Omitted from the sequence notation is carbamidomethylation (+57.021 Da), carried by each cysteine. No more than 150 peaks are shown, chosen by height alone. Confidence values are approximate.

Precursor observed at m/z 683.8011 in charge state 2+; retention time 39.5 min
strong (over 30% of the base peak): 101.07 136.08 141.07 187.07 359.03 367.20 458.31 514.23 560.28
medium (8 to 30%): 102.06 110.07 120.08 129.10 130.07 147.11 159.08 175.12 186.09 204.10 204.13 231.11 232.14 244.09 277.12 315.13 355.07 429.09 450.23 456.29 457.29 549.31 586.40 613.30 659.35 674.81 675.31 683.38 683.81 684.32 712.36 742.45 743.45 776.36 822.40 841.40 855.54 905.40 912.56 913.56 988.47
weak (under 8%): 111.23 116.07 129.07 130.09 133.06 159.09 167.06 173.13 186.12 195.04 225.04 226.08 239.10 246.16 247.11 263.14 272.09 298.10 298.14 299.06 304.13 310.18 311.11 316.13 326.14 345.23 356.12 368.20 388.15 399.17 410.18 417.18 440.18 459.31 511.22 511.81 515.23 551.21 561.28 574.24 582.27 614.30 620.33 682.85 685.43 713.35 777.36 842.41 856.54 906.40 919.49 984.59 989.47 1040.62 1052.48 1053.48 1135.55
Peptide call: ADQFEYVM(+15.99)YGK, probability 99%
Elemental formula: C62H87N13O20S
Error: -2.5 ppm
Protein match: DNA-directed RNA polymerases I, II, and III subunit RPABC3 (POLR2H, P52434)
Protein positions: 85-95
Protein's organism: Homo sapiens
Order not shown by the fragments: A1-D2
Peaks accounted for: imm Q at 101.07, imm E at 102.06, imm F at 120.08, y1-H2O+ at 129.10, y1-NH3+ at 130.09, imm Y at 136.08, y1+ at 147.11, a2+ at 159.08, y2-H2O+ at 186.12, b2+ at 187.07, y2+ at 204.13, b3-NH3+ at 298.10, b3+ at 315.13, b3+ M+1 at 316.13, y3+ at 367.20, y3+ M+1 at 368.20, internal-YVM(+15.99) at 410.18, internal-FEY at 440.18, y4-CH4SO+ at 450.23, y4+ at 514.23, y4+ M+1 at 515.23, y5-CH4SO+ at 549.31, y9-NH3++ at 582.27, y5+ at 613.30, y5+ M+1 at 614.30, p-H2O++ at 674.81, p-H2O++ M+1 at 675.31, y6+ at 776.36, y6+ M+1 at 777.36, y7-CH4SO+ at 841.40, y7-CH4SO+ M+1 at 842.41, y7+ at 905.40, y7+ M+1 at 906.40, y8-CH4SO+ at 988.47, y8-CH4SO+ M+1 at 989.47, y8+ at 1052.48, y8+ M+1 at 1053.48

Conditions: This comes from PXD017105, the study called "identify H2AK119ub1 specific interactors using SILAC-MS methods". The specimen is from Homo sapiens. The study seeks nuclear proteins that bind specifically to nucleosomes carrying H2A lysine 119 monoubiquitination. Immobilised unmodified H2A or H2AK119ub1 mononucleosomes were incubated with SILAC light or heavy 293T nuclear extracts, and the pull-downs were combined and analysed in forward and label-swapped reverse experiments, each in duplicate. Protein cleavage by trypsin. Data were collected with HCD fragmentation on Q Exactive.